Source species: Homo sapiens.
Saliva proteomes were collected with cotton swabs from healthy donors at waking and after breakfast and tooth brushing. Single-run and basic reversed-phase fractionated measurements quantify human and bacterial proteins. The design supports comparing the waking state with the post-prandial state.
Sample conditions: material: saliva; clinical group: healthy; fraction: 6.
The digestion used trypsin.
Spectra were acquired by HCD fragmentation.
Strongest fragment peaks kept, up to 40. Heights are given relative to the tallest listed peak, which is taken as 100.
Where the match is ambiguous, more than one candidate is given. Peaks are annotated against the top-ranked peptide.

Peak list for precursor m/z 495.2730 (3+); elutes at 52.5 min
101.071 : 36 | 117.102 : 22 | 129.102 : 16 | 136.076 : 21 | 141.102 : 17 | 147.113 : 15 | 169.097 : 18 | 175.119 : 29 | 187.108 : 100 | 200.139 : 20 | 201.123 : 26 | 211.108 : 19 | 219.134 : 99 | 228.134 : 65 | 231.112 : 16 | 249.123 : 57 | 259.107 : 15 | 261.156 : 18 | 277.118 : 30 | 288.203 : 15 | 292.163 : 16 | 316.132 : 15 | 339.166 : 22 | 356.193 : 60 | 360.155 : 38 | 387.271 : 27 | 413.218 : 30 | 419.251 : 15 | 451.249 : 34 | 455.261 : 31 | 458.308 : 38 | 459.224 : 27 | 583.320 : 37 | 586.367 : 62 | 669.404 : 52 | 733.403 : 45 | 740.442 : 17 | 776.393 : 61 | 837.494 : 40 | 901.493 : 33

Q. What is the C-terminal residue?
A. R, that is, arginine.

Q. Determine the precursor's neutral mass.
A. By the relation M = (m/z − 1.00728) × 3, M is 1482.797 Da.

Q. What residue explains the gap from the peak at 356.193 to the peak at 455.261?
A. A residue mass of 99.068, that of valine (V), matches the observed gap of 99.068.

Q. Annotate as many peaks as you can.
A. 175.119 -> y1 +R; 288.203 -> y2 +I; 387.271 -> y3 +V; 458.308 -> y4 +A; 586.367 -> y5 +Q; 733.403 -> y6 +M(ox); 901.493 -> y8 +PA; 451.249 -> y8²⁺; 228.134 -> b2 +VQ; 356.193 -> b3 +Q; 455.261 -> b4 +V; 583.320 -> b5 +Q; 669.404 -> y6-CH4SO; 740.442 -> y7-CH4SO; 837.494 -> y8-CH4SO; 419.251 -> y8-CH4SO²⁺; 211.108 -> b2-NH3; 339.166 -> b3-NH3; 200.139 -> a2; 316.132 -> internal-PAM(ox); 101.071 -> Imm-Q

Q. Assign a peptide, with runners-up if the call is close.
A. VQQVQPAM(ox)QAVIR (0.99)

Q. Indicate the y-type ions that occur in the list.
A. y1, y2, y3, y4, y5, y6 and y8.